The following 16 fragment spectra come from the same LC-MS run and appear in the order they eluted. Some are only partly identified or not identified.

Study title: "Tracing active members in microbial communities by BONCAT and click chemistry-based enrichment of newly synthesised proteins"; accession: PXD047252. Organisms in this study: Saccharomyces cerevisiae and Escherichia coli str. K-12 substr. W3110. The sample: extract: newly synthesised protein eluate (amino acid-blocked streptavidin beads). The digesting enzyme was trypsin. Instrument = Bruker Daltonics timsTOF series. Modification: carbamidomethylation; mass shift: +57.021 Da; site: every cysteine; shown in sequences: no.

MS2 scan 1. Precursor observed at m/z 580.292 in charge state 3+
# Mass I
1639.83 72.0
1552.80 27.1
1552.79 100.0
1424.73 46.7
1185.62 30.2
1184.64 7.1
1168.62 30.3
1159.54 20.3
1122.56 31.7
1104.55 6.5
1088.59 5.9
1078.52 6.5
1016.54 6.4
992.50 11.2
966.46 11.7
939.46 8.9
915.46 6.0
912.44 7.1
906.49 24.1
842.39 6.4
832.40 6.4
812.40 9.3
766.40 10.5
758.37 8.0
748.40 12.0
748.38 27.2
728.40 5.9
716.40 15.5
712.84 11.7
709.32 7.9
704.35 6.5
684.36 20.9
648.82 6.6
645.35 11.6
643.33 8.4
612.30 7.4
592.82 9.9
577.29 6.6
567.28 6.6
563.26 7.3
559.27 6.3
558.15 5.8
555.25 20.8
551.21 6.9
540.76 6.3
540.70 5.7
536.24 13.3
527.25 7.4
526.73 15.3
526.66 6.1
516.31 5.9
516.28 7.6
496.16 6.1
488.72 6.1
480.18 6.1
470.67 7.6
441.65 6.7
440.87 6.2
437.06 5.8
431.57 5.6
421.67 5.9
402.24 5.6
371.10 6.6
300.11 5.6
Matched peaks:
516.31	y5
555.25	b6
592.82	y12^2+
645.35	y6
716.40	y7
1016.54	y10
1184.64	y12
Possible sequences: {"AHGTSTPAGDKAEAQAVK": "80%"}

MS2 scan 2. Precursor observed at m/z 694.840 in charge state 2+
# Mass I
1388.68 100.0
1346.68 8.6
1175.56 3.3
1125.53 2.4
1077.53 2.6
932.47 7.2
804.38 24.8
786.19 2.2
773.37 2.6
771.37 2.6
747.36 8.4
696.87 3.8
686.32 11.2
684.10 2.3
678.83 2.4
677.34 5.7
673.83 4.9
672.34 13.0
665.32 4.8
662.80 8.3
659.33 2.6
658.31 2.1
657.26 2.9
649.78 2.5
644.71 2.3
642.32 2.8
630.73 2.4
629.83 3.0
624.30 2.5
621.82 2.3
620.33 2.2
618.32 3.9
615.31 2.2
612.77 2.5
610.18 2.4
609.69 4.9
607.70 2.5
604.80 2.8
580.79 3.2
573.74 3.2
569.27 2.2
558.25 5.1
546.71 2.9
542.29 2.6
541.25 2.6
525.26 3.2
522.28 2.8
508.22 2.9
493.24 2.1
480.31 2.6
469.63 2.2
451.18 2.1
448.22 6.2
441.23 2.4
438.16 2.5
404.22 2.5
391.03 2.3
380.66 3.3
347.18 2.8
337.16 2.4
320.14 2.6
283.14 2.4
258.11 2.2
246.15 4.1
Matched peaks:
258.11	internal GEA
448.22	y4
618.32	y6
624.30	b6-H2O
642.32	b6
686.32	prec-NH3^2+
747.36	y7
771.37	b7
804.38	y8
932.47	y9
1175.56	y11
1388.68	prec
Possible sequences: {"[Carbamyl]-GLNEKGEAVSDAR": "85%"}
Modified residues: carbamylation on the N-terminus
Backbone bonds with an ion: 6 of 12
Source protein: Altronate oxidoreductase (uxaB, P0A6L8)

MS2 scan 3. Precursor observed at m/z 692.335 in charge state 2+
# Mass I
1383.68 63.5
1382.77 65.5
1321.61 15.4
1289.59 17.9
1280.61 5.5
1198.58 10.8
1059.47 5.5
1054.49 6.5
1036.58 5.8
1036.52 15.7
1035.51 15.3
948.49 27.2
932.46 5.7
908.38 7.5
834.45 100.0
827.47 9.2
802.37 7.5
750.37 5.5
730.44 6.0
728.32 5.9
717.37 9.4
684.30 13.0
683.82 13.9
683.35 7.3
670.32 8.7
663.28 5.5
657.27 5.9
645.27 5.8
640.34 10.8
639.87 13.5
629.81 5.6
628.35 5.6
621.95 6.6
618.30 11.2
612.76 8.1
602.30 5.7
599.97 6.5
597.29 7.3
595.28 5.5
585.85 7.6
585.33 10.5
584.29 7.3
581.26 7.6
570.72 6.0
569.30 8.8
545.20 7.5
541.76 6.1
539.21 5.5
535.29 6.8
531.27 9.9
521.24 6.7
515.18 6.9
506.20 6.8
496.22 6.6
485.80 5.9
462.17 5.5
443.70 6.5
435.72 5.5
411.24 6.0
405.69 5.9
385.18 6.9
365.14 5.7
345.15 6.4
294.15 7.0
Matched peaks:
365.14	internal NYS
496.22	b10-H2O^2+
521.24	internal PAHGAS
569.30	y6
640.34	y7
683.82	prec-NH3^2+
834.45	y9
948.49	y10
1035.51	y11
1036.52	y11 iso1
1198.58	y12
Possible sequences: {"ANYSNPPAHGASVV": "90%"}
Modified residues: none
Backbone bonds with an ion: 6 of 13
Source protein: Aspartate aminotransferase (aspC, P00509)

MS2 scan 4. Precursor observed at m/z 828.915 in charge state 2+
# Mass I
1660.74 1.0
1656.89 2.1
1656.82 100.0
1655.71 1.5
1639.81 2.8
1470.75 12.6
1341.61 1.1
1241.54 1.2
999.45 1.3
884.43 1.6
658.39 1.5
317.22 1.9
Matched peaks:
317.22	y3
658.39	y6
884.43	b8
999.45	b9
1241.54	b11
1470.75	y13
1656.82	prec
Possible sequences: {"ADLRGQNEDQNVGIK": "90%"}
Modified residues: none
Backbone bonds with an ion: 5 of 14
Source protein: Chaperonin GroEL (groEL, P0A6F7)

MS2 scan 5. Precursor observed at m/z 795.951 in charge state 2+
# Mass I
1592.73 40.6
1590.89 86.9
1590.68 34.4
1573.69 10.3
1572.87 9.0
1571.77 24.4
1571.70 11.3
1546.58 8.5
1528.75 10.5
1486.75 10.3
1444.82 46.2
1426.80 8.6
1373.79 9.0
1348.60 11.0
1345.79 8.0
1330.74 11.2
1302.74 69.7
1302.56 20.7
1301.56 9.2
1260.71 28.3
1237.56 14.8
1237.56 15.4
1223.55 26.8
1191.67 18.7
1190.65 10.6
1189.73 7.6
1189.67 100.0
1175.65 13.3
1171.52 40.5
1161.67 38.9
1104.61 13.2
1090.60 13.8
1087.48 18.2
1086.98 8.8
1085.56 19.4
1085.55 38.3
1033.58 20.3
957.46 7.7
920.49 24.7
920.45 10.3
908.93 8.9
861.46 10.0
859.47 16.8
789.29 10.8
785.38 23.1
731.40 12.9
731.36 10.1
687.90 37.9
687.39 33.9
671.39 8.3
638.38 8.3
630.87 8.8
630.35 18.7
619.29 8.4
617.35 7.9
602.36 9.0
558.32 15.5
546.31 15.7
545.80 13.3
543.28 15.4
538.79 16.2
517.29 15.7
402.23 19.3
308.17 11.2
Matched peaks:
308.17	b3
402.23	y4
517.29	b10^2+
545.80	b11^2+
546.31	b11^2+ iso1
558.32	y6
687.39	b14^2+
687.90	b14^2+ iso1
920.49	b9
1033.58	b10
1090.60	b11
1161.67	a12
1189.67	b12
1302.74	b13
1345.79	a14
1373.79	b14
1426.80	b15-H2O
1444.82	b15
1590.89	prec
Possible sequences: {"GHIINKGEAIGVIAAQ": "99%"}
Modified residues: none
Backbone bonds with an ion: 8 of 15
Source protein: DNA-directed RNA polymerase subunit beta' (rpoC, P0A8T8)

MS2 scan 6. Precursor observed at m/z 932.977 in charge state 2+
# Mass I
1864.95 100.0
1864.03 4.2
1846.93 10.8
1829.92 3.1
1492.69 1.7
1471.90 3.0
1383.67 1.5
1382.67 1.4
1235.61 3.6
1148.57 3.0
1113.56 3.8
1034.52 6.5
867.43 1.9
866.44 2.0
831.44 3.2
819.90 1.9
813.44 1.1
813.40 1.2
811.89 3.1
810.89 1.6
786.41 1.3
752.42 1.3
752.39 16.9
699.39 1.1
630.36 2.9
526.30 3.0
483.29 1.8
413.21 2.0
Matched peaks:
413.21	y3
483.29	b4
526.30	y4
630.36	b5
699.39	b6-H2O
752.39	y6
786.41	b14-H2O^2+
810.89	y14-H2O^2+
813.44	b7-H2O
819.90	y14^2+
831.44	b7
866.44	y7
867.43	y15-H2O^2+
1034.52	y9
1113.56	b10
1148.57	y10
1235.61	y11
1382.67	y12
1383.67	y12 iso1
1492.69	y13-H2O
1864.95	prec
Possible sequences: {"LLQQFSNPANPEIHEK": "99%"}
Modified residues: none
Backbone bonds with an ion: 9 of 15
Source protein: Cysteine synthase A (cysK, P0ABK6)

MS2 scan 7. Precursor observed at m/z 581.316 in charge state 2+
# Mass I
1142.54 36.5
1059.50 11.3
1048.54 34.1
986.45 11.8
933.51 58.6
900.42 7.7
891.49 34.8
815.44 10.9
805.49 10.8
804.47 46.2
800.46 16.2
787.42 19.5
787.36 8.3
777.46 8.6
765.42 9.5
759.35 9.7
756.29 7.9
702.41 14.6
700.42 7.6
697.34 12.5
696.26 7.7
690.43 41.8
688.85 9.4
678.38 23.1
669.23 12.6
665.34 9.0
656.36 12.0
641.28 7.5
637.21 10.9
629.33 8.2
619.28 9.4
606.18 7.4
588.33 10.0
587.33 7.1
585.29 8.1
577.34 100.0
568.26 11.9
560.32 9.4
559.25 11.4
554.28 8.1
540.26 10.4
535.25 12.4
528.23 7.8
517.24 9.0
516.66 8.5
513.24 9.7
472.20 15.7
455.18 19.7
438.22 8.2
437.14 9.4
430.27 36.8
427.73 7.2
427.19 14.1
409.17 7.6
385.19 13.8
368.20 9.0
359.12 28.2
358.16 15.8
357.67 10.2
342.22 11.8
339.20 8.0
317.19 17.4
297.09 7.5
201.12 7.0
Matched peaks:
201.12	a2
317.19	y3
358.16	b3
430.27	y4
455.18	b4-NH3
472.20	b4
560.32	y5-NH3
568.26	b5-NH3
577.34	y5
585.29	b5
690.43	y6
804.47	y7
933.51	y8
1048.54	y9
Possible sequences: {"LDENLFLAAR": "99%"}
Modified residues: none
Backbone bonds with an ion: 7 of 9
Source protein: Large ribosomal subunit protein uL4 (rplD, P60725)

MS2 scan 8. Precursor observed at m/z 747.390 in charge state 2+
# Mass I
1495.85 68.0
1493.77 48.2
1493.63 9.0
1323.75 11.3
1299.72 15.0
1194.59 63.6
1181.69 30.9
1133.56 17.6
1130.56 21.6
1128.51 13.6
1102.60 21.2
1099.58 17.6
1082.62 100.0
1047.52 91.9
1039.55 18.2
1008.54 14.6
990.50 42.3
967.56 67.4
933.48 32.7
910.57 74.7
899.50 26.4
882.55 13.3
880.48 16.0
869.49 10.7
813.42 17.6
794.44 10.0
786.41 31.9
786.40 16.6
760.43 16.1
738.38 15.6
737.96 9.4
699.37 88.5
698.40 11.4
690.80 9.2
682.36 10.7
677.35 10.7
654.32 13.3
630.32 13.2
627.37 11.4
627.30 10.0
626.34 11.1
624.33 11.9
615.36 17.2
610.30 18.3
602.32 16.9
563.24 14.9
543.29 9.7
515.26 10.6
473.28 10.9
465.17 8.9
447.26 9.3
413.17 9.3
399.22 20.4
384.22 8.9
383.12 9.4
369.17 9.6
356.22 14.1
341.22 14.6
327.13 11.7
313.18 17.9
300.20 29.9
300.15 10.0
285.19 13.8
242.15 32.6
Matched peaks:
300.15	internal EAV
447.26	b4
473.28	y5
515.26	y11-H2O^2+
543.29	b6-H2O
602.32	y6
699.37	y7
738.38	prec-H2O^2+
786.41	y8
933.48	y9
990.50	y10
1047.52	y11
1194.59	y12
1493.77	prec
Possible sequences: {"SVIFGGFSPEAVAGR": "99%"}
Modified residues: none
Backbone bonds with an ion: 8 of 14
Source protein: Acetyl-coenzyme A synthetase (acs, Q8X5T5)

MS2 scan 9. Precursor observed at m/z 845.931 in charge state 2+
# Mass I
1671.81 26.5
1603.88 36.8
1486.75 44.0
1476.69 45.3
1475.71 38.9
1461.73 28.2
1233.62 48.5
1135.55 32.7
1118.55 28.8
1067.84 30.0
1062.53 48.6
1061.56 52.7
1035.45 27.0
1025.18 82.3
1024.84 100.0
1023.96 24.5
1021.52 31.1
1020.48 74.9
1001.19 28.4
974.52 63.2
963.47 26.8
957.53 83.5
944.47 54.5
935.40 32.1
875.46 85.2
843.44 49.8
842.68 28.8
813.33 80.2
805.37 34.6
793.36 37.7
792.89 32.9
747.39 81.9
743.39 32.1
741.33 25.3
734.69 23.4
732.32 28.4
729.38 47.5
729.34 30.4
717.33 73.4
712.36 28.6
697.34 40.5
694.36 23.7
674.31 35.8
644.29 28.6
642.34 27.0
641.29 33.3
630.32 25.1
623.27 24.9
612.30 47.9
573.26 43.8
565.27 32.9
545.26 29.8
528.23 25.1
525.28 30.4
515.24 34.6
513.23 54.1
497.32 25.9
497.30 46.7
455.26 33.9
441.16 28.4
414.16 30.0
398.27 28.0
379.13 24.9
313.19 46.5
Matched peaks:
313.19	b3
414.16	internal SPND
497.30	b5
515.24	y5-H2O
612.30	y6-H2O
630.32	y6
717.33	y7
729.38	b7-H2O
747.39	b7
875.46	b8
944.47	y9
974.52	b9
1061.56	b10
1475.71	y14-NH3
1486.75	b14
Possible sequences: {"VVNIASYQVSPNDVVS": "90%"}
Modified residues: none
Backbone bonds with an ion: 7 of 15
Source protein: Small ribosomal subunit protein uS4 (rpsD, P0A7W0)

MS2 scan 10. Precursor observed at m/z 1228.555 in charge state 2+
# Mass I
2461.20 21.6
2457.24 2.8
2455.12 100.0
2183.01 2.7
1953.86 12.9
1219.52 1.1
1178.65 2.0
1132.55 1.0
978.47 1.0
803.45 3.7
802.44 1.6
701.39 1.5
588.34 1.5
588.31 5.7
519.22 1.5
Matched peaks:
588.31	y5
701.39	y6
802.44	y7
2183.01	y20
Possible sequences: {"LCEGSCTLN[Deamidated]DEFGAVTIGNIER": "45%"}

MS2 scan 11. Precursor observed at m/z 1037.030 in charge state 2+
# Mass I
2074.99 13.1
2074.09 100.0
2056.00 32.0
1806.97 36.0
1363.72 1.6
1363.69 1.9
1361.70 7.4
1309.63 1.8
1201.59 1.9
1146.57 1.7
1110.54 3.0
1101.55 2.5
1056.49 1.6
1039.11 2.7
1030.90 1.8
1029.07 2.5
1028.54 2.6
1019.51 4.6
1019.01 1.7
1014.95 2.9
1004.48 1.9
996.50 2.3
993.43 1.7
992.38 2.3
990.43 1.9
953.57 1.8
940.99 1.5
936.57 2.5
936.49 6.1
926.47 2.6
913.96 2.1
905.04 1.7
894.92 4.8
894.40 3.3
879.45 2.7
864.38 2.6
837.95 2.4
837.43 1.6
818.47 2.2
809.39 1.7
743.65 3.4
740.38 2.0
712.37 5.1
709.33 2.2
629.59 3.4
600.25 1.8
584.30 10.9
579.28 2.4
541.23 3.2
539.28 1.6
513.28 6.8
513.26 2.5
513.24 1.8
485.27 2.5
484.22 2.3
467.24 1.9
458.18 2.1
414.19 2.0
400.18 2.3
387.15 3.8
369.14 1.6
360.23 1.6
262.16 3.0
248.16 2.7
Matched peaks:
360.23	y3
400.18	b4
485.27	a5
513.26	b5
584.30	b6
712.37	b7
818.47	y7
837.43	y15^2+
1146.57	y10-NH3
1361.70	y12
Possible sequences: {"AEQALAQPTTDELMTLVNK": "55%"}

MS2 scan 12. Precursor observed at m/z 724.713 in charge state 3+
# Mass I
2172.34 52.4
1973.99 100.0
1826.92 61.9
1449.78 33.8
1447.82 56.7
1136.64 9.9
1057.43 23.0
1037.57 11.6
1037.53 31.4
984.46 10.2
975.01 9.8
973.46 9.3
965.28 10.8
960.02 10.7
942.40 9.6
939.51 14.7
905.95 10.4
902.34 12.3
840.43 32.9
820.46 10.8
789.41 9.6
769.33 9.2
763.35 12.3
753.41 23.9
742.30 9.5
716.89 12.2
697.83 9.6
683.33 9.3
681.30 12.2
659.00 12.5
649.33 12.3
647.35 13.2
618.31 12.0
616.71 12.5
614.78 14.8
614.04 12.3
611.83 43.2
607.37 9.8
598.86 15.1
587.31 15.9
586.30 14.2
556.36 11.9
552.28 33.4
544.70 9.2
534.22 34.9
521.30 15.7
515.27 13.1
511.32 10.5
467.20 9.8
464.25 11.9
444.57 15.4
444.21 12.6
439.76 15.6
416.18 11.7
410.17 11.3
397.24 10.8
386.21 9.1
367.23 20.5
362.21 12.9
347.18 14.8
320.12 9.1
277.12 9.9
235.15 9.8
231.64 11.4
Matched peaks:
320.12	internal FDG
410.17	internal FFD
467.20	internal FFDG
611.83	y11^2+
647.35	y12^2+
840.43	y16^2+
905.95	b17-NH3^2+
1826.92	y17
1973.99	y18
Possible sequences: {"VVFFDGITAGEKDFSTLVAR": "50%"}

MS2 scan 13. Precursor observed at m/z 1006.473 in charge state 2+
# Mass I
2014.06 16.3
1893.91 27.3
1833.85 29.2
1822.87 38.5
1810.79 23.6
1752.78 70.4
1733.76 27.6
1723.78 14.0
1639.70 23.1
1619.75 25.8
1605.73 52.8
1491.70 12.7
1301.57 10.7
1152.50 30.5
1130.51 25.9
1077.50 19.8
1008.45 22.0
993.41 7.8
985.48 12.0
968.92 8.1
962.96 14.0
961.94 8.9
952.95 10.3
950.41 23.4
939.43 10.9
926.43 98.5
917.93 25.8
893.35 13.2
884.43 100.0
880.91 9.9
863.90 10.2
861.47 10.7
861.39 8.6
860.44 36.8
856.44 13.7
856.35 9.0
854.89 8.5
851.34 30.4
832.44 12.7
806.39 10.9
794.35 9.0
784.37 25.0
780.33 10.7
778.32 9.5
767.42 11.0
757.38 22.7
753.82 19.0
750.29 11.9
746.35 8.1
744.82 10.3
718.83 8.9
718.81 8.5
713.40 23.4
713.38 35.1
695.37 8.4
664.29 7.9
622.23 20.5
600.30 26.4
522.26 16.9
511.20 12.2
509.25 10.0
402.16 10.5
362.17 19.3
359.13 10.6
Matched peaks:
362.17	internal VDF
522.26	y5
600.30	b5
695.37	b6-H2O
713.38	b6
794.35	b14-H2O^2+
806.39	y8
860.44	b7
917.93	b16-NH3^2+
926.43	b16^2+
952.95	b17-H2O^2+
961.94	b17^2+
1077.50	b9
1152.50	y11
1605.73	b14
1752.78	b15
1833.85	b16-H2O
Possible sequences: {"DKQDLIFGCEQGVDFVAA": "99%"}
Modified residues: only the fixed ones
Backbone bonds with an ion: 10 of 17
Source protein: Pyruvate kinase I (pykF, P0AD62)

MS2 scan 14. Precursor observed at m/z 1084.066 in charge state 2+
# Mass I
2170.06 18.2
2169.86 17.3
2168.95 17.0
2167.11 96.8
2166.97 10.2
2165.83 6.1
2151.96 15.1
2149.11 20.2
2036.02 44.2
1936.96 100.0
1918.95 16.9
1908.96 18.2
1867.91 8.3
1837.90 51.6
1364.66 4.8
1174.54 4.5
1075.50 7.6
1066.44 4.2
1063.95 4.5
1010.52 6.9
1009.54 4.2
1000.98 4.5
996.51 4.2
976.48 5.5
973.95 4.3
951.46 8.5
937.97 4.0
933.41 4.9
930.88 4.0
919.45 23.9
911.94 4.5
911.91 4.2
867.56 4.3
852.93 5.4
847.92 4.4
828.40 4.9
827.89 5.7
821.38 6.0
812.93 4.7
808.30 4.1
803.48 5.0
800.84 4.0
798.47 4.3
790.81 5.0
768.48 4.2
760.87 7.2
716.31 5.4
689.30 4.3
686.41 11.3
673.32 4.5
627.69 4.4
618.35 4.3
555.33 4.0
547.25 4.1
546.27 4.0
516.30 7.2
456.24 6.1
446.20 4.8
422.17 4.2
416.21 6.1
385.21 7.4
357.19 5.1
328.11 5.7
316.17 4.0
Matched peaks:
416.21	b4
516.30	y5
673.32	b6-H2O
686.41	y7
760.87	b14-H2O^2+
919.45	b17^2+
1066.44	b9-H2O
1364.66	b12-H2O
1837.90	b17
1908.96	a18
1918.95	b18-H2O
1936.96	b18
2036.02	b19
2167.11	prec
Possible sequences: {"SQVTFQYDDGKIVGIDAVVL": "70%"}

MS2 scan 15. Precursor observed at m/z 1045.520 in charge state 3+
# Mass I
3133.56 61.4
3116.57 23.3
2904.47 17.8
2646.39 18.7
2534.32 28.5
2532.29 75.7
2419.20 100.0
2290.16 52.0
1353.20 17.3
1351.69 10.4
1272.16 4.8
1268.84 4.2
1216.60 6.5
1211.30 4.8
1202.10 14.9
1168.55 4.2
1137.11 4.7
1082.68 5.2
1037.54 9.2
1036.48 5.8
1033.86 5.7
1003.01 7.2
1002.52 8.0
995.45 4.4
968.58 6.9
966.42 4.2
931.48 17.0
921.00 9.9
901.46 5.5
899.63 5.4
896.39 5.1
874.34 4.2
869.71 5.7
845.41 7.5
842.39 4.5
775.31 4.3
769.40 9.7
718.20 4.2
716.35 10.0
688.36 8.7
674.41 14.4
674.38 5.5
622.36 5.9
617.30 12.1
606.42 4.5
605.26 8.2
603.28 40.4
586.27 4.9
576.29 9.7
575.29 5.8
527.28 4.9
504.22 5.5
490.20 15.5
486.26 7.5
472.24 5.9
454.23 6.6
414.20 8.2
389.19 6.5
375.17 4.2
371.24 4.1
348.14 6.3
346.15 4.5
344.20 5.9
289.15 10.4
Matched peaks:
346.15	b3
490.20	b5
575.29	a6
603.28	b6
674.38	y12^2+
845.41	b8
968.58	y9
1037.54	y18^2+
1351.69	y24^2+
2290.16	y20
2419.20	y21
2532.29	y22
2904.47	y26
Possible sequences: {"MVDSGIIEESAYYESLHELPLIANTIAR": "85%"}
Modified residues: none
Backbone bonds with an ion: 10 of 27
Source protein: Ketol-acid reductoisomerase (NADP(+)) (ilvC, P58256)

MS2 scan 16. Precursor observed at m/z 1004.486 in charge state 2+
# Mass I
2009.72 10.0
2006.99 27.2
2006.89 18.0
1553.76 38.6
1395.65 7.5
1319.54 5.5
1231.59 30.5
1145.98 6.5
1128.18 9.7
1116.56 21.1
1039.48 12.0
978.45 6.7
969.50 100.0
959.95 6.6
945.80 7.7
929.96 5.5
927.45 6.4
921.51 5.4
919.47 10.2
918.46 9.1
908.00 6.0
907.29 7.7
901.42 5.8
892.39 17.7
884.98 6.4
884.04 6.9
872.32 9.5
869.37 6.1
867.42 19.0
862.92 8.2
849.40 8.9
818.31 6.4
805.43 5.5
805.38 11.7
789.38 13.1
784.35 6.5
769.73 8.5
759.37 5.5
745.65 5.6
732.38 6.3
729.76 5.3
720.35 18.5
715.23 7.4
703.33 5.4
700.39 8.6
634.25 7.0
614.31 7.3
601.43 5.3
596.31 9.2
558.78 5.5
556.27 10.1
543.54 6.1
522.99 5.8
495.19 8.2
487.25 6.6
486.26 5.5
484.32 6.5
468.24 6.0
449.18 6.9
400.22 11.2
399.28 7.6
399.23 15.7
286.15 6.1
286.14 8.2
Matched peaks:
286.14	b2
399.23	b3
468.24	b4-H2O
484.32	y4
486.26	b4
558.78	y10^2+
596.31	b5-H2O
614.31	b5
700.39	y6
759.37	b6-H2O
805.38	y14^2+
918.46	y16^2+
969.50	y9
1039.48	b8
1116.56	y10
1231.59	y11
Possible sequences: {"[Carbamyl]-ELLSQYDFPGDDTPIVR": "90%"}
Modified residues: carbamylation on the N-terminus
Backbone bonds with an ion: 10 of 16
Source protein: Elongation factor Tu (tufA, P0A6N3)